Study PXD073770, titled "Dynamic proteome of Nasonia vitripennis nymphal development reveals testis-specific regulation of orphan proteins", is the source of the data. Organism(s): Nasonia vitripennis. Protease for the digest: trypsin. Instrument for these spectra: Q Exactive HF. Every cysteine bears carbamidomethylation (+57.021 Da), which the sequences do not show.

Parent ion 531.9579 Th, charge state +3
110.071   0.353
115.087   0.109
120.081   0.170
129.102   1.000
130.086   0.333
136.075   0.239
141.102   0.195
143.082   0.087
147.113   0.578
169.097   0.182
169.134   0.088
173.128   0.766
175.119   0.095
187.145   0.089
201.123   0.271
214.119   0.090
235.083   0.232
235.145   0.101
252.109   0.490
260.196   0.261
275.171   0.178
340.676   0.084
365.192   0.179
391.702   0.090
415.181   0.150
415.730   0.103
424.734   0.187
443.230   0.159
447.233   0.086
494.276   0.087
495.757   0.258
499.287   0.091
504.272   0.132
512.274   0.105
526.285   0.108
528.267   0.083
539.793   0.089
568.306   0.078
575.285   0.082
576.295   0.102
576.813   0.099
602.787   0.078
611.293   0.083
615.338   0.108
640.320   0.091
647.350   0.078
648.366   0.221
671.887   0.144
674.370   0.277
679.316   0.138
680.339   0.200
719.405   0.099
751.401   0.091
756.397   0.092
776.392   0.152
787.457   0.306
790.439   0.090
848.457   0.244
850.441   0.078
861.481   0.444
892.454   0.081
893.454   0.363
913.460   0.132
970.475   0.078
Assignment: NHIANEKIDDAIIK
Match confidence: 99%
PTMs: none
Formula: C69H116N20O23
Monoisotopic mass: 1592.8522 Da
Matched intensity: 41%
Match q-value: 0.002
Protein match: Uncharacterized protein (A0A7M7Q3P4)
Protein's organism: Nasonia vitripennis
Precursor neutral mass: 1592.852 Da
Specificity: one end was not made by the enzyme
Residues whose order the peaks leave open: N1-H2, A4-E6, D9-A11
Identified fragments: 110.071 -> Imm-H | 129.102 -> y1-18 | 130.086 -> y1-17 | 147.113 -> y1 | 187.145 -> y3(2+) | 235.083 -> b2-17 | 252.109 -> b2 | 260.196 -> y2 | 365.192 -> b3 | 415.181 -> internal IDDA | 526.285 -> precursor-17(3+) | 602.787 -> b11-17(2+) | 611.293 -> b11(2+) | 615.338 -> y11(2+) | 671.887 -> y12(2+) | 674.370 -> y6 | 679.316 -> b6 | 787.457 -> y7